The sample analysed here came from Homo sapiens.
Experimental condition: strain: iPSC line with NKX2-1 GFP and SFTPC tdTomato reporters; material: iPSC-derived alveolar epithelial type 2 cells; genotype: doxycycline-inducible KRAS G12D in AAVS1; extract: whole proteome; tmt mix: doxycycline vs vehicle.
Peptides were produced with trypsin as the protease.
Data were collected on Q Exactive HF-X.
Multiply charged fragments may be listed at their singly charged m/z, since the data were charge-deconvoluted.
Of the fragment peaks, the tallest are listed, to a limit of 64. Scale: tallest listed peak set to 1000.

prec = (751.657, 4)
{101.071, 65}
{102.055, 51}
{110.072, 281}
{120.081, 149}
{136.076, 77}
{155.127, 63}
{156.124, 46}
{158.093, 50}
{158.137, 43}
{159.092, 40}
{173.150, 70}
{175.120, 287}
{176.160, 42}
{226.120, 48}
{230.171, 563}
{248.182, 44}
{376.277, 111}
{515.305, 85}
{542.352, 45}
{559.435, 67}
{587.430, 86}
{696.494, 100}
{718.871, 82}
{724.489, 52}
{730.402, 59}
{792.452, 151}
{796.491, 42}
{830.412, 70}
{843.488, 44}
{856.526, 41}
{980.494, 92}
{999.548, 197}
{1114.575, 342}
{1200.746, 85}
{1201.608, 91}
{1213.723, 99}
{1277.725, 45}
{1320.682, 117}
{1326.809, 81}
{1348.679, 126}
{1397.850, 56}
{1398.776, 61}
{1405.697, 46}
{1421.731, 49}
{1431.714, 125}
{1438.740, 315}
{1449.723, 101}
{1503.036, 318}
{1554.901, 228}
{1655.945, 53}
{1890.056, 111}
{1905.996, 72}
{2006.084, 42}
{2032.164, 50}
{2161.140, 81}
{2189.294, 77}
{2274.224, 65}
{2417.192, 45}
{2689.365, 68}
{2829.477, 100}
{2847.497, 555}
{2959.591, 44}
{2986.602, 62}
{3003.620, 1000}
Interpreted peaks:
101.071 → imm(Q)
102.055 → imm(E)
110.072 → imm(H)
120.081 → imm(F)
158.093 → y1-NH3
159.092 → imm(W)
175.120 → y1
230.171 → cleaved tag
559.435 → a1
587.430 → b1
696.494 → a2
724.489 → b2
730.402 → y5
843.488 → y6
856.526 → a3
999.548 → b4
1114.575 → b5
1200.746 → y7
1201.608 → b6
1320.682 → a7
1348.679 → b7
1421.731 → a8
1431.714 → b8-H2O
1449.723 → b8
1554.901 → y10
1655.945 → y11
1890.056 → y13
2161.140 → b12
2274.224 → b13
2417.192 → y17
3003.620 → parent
Candidate peptides:
1. (+229.16)-K(+229.16)HC(+57.02)DDSFTPQEK(+229.16)LWQQLR (confident)
PTMs: a TMT 6/10/11-plex tag on the N-terminus, a TMT 6/10/11-plex tag on K1, carbamidomethylation on C3 and a TMT 6/10/11-plex tag on K12
Elemental formula: C125[13C]12H214N33[15N]3O37S
Intensity explained: 60%
Measured neutral mass: 3002.599 Da